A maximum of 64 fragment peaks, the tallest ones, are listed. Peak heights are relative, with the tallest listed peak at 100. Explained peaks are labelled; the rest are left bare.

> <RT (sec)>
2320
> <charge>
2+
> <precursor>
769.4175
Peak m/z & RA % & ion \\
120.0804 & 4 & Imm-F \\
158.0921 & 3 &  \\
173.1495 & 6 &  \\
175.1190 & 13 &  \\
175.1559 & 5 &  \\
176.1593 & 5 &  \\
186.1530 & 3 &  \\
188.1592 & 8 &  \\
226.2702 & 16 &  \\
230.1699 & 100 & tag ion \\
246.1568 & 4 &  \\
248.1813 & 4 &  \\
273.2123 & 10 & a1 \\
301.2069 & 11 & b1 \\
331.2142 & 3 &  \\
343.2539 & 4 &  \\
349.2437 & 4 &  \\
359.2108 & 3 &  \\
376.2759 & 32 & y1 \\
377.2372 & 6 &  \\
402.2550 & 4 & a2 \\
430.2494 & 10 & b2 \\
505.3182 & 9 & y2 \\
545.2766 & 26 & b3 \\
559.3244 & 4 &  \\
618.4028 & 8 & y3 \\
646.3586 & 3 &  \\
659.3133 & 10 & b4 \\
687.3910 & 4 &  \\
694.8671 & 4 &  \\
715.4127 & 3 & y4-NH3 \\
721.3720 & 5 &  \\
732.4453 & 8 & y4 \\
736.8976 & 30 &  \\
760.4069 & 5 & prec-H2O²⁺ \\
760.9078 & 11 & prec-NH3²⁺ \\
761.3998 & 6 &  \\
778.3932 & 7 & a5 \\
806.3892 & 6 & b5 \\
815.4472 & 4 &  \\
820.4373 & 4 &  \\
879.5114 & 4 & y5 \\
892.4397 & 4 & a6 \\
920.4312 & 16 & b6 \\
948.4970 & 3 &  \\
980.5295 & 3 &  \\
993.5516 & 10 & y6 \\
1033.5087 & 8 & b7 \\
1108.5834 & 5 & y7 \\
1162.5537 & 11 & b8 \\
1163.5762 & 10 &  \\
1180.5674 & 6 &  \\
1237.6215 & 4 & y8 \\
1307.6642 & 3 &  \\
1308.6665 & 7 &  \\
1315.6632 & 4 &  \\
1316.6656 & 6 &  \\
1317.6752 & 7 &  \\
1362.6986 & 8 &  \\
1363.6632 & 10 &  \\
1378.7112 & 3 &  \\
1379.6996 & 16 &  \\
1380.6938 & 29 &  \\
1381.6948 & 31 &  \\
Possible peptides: {"(+229.16)-AEDNFNLEK(+229.16)": "secure, 99%"}
PTMs: a TMT 6/10/11-plex tag on the N-terminus and a TMT 6/10/11-plex tag on K9; Chemical formula: C62[13C]8H110N14[15N]2O22; Theoretical neutral mass: 1536.8190 Da; Precursor mass error: +1.0 ppm; Share of listed intensity explained: 53%; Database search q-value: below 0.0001

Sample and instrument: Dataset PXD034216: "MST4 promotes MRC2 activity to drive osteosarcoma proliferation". The sample was prepared from Homo sapiens. Conditions of this sample: strain: SaOS-2; material: osteosarcoma cells; tmt mix: MST4 overexpression and empty vector control, three replicates each. The protease used was trypsin. Spectra were acquired by HCD fragmentation; the instrument was Orbitrap Fusion.